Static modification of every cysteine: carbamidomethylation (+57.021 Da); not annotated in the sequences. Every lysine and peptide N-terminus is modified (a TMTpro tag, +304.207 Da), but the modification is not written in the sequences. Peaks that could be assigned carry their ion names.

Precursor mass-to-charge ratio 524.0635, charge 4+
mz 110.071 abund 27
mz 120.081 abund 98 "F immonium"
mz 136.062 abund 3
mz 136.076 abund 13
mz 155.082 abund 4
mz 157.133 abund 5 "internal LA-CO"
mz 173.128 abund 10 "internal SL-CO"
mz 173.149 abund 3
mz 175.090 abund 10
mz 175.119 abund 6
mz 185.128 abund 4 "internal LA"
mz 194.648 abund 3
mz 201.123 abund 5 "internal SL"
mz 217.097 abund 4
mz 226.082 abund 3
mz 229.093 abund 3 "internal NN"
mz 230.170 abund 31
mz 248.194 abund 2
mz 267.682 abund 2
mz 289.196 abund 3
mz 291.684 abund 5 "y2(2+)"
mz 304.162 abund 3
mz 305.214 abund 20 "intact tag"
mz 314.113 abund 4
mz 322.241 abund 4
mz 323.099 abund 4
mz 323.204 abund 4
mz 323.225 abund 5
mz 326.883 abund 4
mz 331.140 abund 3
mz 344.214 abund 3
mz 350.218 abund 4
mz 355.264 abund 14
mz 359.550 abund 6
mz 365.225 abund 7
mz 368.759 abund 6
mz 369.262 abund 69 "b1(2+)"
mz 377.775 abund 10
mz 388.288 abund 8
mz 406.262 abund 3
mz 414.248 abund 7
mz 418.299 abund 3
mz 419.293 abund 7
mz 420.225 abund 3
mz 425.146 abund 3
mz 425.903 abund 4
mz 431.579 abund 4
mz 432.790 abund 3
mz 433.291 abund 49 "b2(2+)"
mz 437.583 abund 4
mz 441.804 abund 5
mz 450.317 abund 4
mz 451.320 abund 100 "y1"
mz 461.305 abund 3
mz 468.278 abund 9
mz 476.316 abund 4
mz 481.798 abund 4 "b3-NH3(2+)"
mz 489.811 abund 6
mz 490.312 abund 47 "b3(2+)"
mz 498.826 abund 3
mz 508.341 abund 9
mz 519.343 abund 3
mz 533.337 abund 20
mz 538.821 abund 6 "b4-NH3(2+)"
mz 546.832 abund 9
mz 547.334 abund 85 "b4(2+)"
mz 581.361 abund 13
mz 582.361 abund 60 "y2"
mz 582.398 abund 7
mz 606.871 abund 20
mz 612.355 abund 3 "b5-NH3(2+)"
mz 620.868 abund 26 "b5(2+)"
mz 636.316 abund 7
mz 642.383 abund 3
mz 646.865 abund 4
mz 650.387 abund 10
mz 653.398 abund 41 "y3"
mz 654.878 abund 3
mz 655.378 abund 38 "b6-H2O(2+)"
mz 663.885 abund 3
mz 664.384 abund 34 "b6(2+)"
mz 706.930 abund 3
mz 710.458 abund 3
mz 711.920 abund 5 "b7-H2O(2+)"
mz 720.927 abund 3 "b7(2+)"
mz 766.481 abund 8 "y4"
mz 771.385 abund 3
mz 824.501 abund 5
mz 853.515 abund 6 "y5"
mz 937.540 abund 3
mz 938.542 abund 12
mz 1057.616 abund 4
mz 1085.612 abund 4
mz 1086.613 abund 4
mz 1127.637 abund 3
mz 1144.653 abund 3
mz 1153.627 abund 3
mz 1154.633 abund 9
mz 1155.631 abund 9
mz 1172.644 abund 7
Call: KQNNFSLAMK, probability 99%
Modified residues: only the fixed ones
Precursor error: -1.7 ppm
Explained intensity: 61%
Protein match: DNA-dependent protein kinase catalytic subunit (PRKDC, P78527)
Position in protein: 3248-3257
Neutral mass: 2092.225 Da
Residues whose order the peaks leave open: none

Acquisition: The sample was prepared from Homo sapiens. The peptides come from proteins digested with trypsin. The instrument in this experiment was Orbitrap Exploris 480; ions were fragmented by HCD.